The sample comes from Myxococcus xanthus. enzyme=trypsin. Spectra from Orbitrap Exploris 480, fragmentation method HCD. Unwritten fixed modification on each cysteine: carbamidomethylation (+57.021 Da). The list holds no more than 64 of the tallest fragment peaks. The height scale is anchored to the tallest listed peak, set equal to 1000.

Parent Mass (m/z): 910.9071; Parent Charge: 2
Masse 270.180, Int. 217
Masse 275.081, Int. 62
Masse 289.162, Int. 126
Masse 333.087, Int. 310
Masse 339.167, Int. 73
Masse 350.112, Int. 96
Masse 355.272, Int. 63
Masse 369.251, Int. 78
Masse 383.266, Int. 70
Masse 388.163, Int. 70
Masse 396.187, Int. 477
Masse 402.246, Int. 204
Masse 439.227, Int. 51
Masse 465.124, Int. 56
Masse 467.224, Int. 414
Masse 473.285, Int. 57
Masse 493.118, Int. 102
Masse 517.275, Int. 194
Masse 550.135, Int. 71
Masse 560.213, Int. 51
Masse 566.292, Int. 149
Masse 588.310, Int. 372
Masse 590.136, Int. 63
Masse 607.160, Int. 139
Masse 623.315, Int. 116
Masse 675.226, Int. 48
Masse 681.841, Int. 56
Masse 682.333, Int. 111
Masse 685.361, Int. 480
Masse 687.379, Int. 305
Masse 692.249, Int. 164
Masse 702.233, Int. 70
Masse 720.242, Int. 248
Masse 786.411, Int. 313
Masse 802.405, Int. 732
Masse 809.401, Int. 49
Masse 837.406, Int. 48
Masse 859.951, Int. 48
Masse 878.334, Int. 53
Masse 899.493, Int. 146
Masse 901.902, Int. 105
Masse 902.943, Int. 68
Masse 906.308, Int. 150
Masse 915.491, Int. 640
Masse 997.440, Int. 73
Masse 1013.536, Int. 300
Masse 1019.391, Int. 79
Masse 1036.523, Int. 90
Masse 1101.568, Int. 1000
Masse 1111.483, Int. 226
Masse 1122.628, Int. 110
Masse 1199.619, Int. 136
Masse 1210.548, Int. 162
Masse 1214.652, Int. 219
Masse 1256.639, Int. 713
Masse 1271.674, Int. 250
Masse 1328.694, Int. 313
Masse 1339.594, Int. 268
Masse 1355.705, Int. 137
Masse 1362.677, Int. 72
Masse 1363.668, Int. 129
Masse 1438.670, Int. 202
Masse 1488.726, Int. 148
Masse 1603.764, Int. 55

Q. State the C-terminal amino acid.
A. That is arginine (R).

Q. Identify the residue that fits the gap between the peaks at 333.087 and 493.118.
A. They sit 160.031 apart, and that matches cysteine (C) with carbamidomethylation (residue mass 160.031).

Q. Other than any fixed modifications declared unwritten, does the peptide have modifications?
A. No, none.

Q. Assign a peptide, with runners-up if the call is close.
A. CGDCGGLWIDVADLNR 0.99

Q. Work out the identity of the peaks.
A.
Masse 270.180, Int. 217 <?>
Masse 275.081, Int. 62 <int. CGG>
Masse 289.162, Int. 126 <y2>
Masse 333.087, Int. 310 <b3>
Masse 339.167, Int. 73 <?>
Masse 350.112, Int. 96 <?>
Masse 355.272, Int. 63 <?>
Masse 369.251, Int. 78 <?>
Masse 383.266, Int. 70 <?>
Masse 388.163, Int. 70 <int. CGGL>
Masse 396.187, Int. 477 <?>
Masse 402.246, Int. 204 <y3>
Masse 439.227, Int. 51 <?>
Masse 465.124, Int. 56 <a4>
Masse 467.224, Int. 414 <?>
Masse 473.285, Int. 57 <?>
Masse 493.118, Int. 102 <b4>
Masse 517.275, Int. 194 <y4>
Masse 550.135, Int. 71 <b5>
Masse 560.213, Int. 51 <?>
Masse 566.292, Int. 149 <?>
Masse 588.310, Int. 372 <y5>
Masse 590.136, Int. 63 <?>
Masse 607.160, Int. 139 <b6>
Masse 623.315, Int. 116 <?>
Masse 675.226, Int. 48 <?>
Masse 681.841, Int. 56 <?>
Masse 682.333, Int. 111 <?>
Masse 685.361, Int. 480 <?>
Masse 687.379, Int. 305 <y6>
Masse 692.249, Int. 164 <a7>
Masse 702.233, Int. 70 <b7-H2O>
Masse 720.242, Int. 248 <b7>
Masse 786.411, Int. 313 <?>
Masse 802.405, Int. 732 <y7>
Masse 809.401, Int. 49 <?>
Masse 837.406, Int. 48 <?>
Masse 859.951, Int. 48 <?>
Masse 878.334, Int. 53 <?>
Masse 899.493, Int. 146 <?>
Masse 901.902, Int. 105 <prec-H2O++>
Masse 902.943, Int. 68 <?>
Masse 906.308, Int. 150 <?>
Masse 915.491, Int. 640 <y8>
Masse 997.440, Int. 73 <?>
Masse 1013.536, Int. 300 <?>
Masse 1019.391, Int. 79 <?>
Masse 1036.523, Int. 90 <?>
Masse 1101.568, Int. 1000 <y9>
Masse 1111.483, Int. 226 <?>
Masse 1122.628, Int. 110 <?>
Masse 1199.619, Int. 136 <?>
Masse 1210.548, Int. 162 <?>
Masse 1214.652, Int. 219 <y10>
Masse 1256.639, Int. 713 <?>
Masse 1271.674, Int. 250 <y11>
Masse 1328.694, Int. 313 <y12>
Masse 1339.594, Int. 268 <?>
Masse 1355.705, Int. 137 <?>
Masse 1362.677, Int. 72 <?>
Masse 1363.668, Int. 129 <?>
Masse 1438.670, Int. 202 <?>
Masse 1488.726, Int. 148 <y13>
Masse 1603.764, Int. 55 <y14>
Further peaks fit a co-eluting peptide: IGVIVEVNCETDFVAR (2+), giving b3 = 270.180, b4 = 383.266, y7 = 837.406, y8 = 997.440, y9 = 1111.483, y10 = 1210.548, y11 = 1339.594, y12 = 1438.670